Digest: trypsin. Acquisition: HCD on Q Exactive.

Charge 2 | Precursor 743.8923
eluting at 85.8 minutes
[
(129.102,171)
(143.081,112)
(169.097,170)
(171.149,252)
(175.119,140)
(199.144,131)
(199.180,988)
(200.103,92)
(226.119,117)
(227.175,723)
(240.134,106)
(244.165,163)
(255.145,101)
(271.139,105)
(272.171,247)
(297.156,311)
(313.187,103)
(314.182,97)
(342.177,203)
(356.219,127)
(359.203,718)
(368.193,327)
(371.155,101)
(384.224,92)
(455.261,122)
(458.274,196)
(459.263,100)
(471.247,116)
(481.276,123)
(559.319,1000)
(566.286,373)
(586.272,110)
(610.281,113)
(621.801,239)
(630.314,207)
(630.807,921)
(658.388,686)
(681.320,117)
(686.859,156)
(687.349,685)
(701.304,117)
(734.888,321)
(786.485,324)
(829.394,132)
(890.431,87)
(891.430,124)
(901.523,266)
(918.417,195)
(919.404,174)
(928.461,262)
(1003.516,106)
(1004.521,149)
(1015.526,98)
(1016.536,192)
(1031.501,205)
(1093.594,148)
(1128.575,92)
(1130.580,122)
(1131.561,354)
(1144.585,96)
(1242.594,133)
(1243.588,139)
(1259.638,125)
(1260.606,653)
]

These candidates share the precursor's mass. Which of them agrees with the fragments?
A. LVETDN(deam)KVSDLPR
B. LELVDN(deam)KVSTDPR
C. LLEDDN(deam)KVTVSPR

Selected: C, LLEDDN(deam)KVTVSPR. Match counts for b and y ions: 3 for A, 6 for B and 21 for C.

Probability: 99%
Fragment assignments:
- 175.12: y1
- 272.17: y2
- 359.20: y3
- 458.27: y4
- 559.32: y5
- 658.39: y6
- 786.49: y7
- 1016.54: y9
- 1131.56: y10
- 566.29: y10++
- 1260.61: y11
- 630.81: y11++
- 687.35: y12++
- 227.18: b2
- 356.22: b3
- 471.25: b4
- 586.27: b5
- 701.30: b6
- 829.39: b7
- 928.46: b8
- 1128.58: b10
- 255.15: y2-NH3
- 342.18: y3-NH3
- 1242.59: y11-H2O
- 1243.59: y11-NH3
- 621.80: y11-H2O++
- 199.18: a2
- 734.89: precursor-H2O++